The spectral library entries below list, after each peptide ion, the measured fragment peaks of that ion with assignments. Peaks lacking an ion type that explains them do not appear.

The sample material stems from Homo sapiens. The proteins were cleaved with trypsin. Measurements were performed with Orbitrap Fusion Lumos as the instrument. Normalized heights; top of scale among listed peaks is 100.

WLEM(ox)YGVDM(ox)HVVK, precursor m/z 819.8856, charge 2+
<peaks>
129.103(10%) y1-H2O
147.113(14%) y1
159.092(28%) W immonium
246.182(20%) y2
259.077(14%) int(EM(ox)-H2O)
272.177(100%) a2
277.087(13%) int(EM(ox))
300.172(40%) b2
345.255(9%) y3
429.216(20%) b3
482.312(13%) y4
532.267(8%) y9^2+
565.352(8%) y5-CH4SO
576.252(11%) b4
661.303(15%) y11-H2O^2+
670.308(12%) y11^2+
680.375(11%) y6-CH4SO
726.848(12%) y12^2+
744.373(26%) y6
787.894(20%) p-CH4SO^2+
811.381(7%) p-NH3^2+
811.879(13%) p-NH3^2+ isotope
836.462(28%) y8-CH4SO
843.443(9%) y7
900.466(58%) y8
999.531(22%) y9-CH4SO
1063.527(48%) y9
1146.564(21%) y10-CH4SO
1193.537(8%) y10-NH3
1210.571(23%) y10
1275.603(27%) y11-CH4SO
1321.592(8%) y11-H2O
1339.608(31%) y11
</peaks>
Confidence: very high

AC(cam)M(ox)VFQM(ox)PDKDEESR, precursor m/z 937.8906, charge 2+
<peaks>
232.076(22%) b2
262.153(32%) y2
379.112(18%) b3
478.178(30%) b4
520.238(26%) y4
625.256(18%) b5
763.367(42%) y6
905.897(99%) p-CH4SO^2+
975.443(100%) y8
1058.485(32%) y9-CH4SO
</peaks>
Confidence: very high